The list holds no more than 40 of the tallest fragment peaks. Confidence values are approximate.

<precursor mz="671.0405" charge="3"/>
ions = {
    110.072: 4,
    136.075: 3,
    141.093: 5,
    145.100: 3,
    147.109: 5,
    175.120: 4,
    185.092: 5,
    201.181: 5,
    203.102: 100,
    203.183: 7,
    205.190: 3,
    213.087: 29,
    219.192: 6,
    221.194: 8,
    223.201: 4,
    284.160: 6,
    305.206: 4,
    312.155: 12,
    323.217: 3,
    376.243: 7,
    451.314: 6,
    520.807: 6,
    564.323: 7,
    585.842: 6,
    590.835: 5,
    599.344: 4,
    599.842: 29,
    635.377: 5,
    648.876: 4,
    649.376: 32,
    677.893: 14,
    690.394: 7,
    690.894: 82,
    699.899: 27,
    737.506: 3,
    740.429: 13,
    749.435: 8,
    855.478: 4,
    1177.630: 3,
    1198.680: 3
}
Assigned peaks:
y2: 203.102
b1: 737.506
b4(2+): 520.807
b5(2+): 564.323
b6: 1198.680
b6(2+): 599.842
b7(2+): 649.376
b8(2+): 699.899
b9(2+): 749.435
b11(2+): 855.478
y2-H2O: 185.092
y3-H2O: 284.160
b6-H2O(2+): 590.835
b8-H2O(2+): 690.894
b9-H2O(2+): 740.429
internal PD: 213.087
internal VPD: 312.155
Likeliest peptide: [iTRAQ8plex]-K[iTRAQ8plex]SSESAVTVPDVPS - very high, 99%
Modifications: an iTRAQ 8-plex tag on the N-terminus and an iTRAQ 8-plex tag on K1; Calculated monoisotopic mass: 2010.1095 Da; Share of listed intensity explained: 75%; Observed mass: 2010.100 Da; Specificity: one end was not made by the enzyme; Residues the ladder does not order: S2-E4, P10-D11, P13-S14

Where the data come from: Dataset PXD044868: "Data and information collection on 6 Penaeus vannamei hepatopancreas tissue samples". The sample was prepared from Penaeus vannamei. Experimental condition: material: hepatopancreas; treatment: white spot syndrome virus infection; time: 12 h post infection. The digesting enzyme was trypsin. MS used: Q Exactive HF.